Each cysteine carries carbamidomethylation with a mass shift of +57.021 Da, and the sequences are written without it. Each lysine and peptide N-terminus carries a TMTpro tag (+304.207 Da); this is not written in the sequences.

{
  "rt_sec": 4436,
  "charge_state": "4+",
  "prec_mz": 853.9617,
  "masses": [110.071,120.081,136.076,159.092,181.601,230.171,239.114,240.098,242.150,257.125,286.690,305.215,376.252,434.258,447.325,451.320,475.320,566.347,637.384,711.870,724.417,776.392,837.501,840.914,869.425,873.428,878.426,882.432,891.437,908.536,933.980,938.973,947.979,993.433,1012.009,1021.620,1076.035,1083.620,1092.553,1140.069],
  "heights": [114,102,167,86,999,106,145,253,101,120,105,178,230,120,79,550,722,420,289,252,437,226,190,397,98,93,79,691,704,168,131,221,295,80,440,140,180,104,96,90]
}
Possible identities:
1. AVPPWVESHDEETIQQQILALSADK, probability 0.99
Molecular formula: C140[13C]14H244N34[15N]4O48
Calculated monoisotopic mass: 3411.8171 Da
Error: +0.2 ppm
Share of listed intensity explained: 74%
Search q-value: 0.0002
Source protein: Synapse-associated protein 1 (Syap1, Q9D5V6)
Residues: 137-161
Order not fixed by the main ion series: P3-E7, S8-D10
Labelled peaks: H immonium (110.071), W immonium (159.092), int. IQ (242.150), int. QQ (257.125), cleaved tag (305.215), b1+ (376.252), a2+ (447.325), y1+ (451.320), b2+ (475.320), y2+ (566.347), y3+ (637.384), b10++ (711.870), y4+ (724.417), b11++ (776.392), y5+ (837.501), b12++ (840.914), b13-H2O++ (882.432), b13++ (891.437), y6+ (908.536), b14-H2O++ (938.973), b14++ (947.979), b15++ (1012.009), y7+ (1021.620), b16++ (1076.035), b7+ (1083.620), b17++ (1140.069)

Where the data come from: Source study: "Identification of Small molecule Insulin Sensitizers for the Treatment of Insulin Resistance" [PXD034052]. Source species: Mus musculus. Sample conditions: multiplex: pooled TMTpro-16plex channels of mixed experimental conditions. Proteins were proteolysed with trypsin. Acquired on Orbitrap Eclipse with HCD.